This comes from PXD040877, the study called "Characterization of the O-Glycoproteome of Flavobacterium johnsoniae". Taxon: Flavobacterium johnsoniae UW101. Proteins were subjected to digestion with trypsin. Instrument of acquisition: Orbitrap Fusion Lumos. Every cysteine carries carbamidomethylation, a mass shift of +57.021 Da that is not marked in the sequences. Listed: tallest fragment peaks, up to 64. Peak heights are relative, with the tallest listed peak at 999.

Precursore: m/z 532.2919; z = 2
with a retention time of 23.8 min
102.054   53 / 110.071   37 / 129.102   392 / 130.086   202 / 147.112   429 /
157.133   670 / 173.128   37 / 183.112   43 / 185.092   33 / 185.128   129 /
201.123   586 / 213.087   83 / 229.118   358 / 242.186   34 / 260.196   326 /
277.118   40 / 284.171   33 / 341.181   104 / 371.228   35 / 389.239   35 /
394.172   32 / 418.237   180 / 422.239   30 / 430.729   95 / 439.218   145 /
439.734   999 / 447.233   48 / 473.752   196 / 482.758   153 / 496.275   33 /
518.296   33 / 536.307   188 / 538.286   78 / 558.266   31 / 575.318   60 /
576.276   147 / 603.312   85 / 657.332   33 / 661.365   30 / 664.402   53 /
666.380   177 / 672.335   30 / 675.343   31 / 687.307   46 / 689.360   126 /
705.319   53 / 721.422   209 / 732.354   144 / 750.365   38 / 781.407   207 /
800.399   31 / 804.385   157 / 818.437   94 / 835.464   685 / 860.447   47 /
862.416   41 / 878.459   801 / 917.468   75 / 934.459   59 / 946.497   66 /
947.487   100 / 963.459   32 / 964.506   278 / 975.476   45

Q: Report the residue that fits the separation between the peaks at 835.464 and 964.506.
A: For a gap of 129.042, the match is glutamate (E), with residue mass 129.043.

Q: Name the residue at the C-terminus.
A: That is lysine (K).

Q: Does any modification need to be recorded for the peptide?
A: No, none.

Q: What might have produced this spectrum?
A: VENGKFEIK - 0.99

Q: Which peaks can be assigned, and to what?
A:
102.05	immonium E
129.10	y1-18
130.09	y1-17
147.11	y1
201.12	a2
229.12	b2
242.19	y2-18
260.20	y2
277.12	internal-FE
371.23	y3-18
389.24	y3
418.24	y7^2
447.23	internal-NGKF
473.75	y8-18^2
482.76	y8^2
518.30	y4-18
536.31	y4
657.33	b6-18
664.40	y5
675.34	b6
721.42	y6
804.39	b7
818.44	y7-17
835.46	y7
917.47	b8
946.50	y8-18
947.49	y8-17
964.51	y8

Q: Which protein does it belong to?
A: Hypothetical lipoprotein (Fjoh_4343, A5FBR6), residues 60 to 68.